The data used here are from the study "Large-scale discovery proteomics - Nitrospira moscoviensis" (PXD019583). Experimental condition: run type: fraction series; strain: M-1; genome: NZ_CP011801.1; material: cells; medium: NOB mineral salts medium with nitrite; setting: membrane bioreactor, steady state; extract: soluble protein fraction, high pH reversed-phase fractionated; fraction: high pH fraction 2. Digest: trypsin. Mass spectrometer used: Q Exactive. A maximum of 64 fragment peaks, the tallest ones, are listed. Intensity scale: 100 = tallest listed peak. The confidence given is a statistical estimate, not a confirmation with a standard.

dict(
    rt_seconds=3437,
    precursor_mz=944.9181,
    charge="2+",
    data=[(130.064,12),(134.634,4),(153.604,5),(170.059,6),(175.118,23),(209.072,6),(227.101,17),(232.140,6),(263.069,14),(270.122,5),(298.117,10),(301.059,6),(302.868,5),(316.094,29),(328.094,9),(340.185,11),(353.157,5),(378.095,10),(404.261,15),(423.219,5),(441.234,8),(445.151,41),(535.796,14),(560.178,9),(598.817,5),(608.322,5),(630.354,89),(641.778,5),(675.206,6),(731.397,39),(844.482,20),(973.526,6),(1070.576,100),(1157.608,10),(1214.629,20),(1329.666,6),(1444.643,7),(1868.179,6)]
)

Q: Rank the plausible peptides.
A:
- (-17.03)-QWM(+15.99)DDGSPELTPETKR - 99%

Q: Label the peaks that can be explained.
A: 175.118 (y1) | 227.101 (int. PE) | 263.069 (int. M(+15.99)D) | 270.122 (a2) | 298.117 (b2) | 340.185 (int. PEL) | 378.095 (int. M(+15.99)DD) | 404.261 (y3) | 441.234 (int. PELT) | 445.151 (b3) | 535.796 (y9^2) | 560.178 (b4) | 598.817 (y11-H2O^2) | 630.354 (y5) | 675.206 (b5) | 731.397 (y6) | 844.482 (y7) | 973.526 (y8) | 1070.576 (y9) | 1157.608 (y10) | 1214.629 (y11) | 1329.666 (y12)

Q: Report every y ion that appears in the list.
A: y1, y3, y5, y6, y7, y8, y9, y10, y11 and y12.

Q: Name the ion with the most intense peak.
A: At m/z 1070.576: y9, corresponding to the last 9 residues (PELTPETKR), charge 1+.